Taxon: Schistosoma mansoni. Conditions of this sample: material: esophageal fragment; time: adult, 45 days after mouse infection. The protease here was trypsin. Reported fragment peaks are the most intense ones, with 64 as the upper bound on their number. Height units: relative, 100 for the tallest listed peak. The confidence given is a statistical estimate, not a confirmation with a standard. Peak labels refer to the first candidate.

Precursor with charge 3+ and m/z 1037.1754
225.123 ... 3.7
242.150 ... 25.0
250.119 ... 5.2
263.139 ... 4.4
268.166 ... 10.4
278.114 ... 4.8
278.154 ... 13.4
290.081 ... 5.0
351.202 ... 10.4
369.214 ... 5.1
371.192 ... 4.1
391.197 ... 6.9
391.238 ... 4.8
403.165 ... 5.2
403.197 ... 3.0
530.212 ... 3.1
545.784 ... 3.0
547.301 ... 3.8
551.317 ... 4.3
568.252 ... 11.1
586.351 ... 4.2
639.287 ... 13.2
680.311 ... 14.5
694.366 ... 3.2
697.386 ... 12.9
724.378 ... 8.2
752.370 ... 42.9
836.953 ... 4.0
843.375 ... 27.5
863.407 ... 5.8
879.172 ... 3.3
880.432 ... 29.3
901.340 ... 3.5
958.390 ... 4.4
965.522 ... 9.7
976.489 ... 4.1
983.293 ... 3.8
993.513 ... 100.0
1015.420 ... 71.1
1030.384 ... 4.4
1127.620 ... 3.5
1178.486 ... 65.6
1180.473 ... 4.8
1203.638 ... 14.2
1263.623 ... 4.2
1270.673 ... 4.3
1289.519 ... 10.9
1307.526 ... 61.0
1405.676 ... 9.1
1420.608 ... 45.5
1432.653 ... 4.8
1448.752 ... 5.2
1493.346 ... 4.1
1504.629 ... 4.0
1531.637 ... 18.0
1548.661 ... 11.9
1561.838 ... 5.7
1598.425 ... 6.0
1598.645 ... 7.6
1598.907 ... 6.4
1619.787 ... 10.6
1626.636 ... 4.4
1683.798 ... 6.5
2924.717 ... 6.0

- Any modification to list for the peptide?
  Yes - carbamidomethylation on C23.

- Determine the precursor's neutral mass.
  With 1.00728 as the proton mass, (m/z − 1.00728) × 3 = 3108.504 Da.

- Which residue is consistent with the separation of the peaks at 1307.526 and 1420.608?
  Here the gap is 113.082, a match for leucine or isoleucine (L/I) with its residue mass of 113.084.

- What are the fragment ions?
  278.154 y2 +MK; 391.238 y3 +L; 680.311 y5 +C(cam)E; 843.375 y6 +Y; 958.390 y7 +D; 1015.420 y8 +G; 1178.486 y9 +Y; 1307.526 y10 +E; 1420.608 y11 +L; 1548.661 y12 +Q; 242.150 b2 +IQ; 547.301 b5 +PAH; 694.366 b6 +F; 880.432 b8 +DA; 993.513 b9 +L; 545.784 b10^2 +P; 1203.638 b11 +L; 1448.752 b14 +GTS; 1561.838 b15 +L; 1289.519 y10-H2O; 1531.637 y12-NH3; 225.123 b2-NH3; 863.407 b8-NH3; 976.489 b9-NH3; 965.522 a9; 268.166 int PLG; 290.081 int C(cam)E; 369.214 int PLGT; 371.192 int QLE; 403.165 int C(cam)EL; 568.252 int PAHFD; 639.287 int PAHFDA

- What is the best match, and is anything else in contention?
  1) IQPAHFDALPLGTSLQLEYGDYC(cam)ELMK, 99%

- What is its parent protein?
  Dipeptidyl peptidase 3 (G4VG40), residues 219 to 245.

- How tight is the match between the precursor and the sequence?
  The computed m/z is 1037.1718; the error is therefore +3.4 ppm.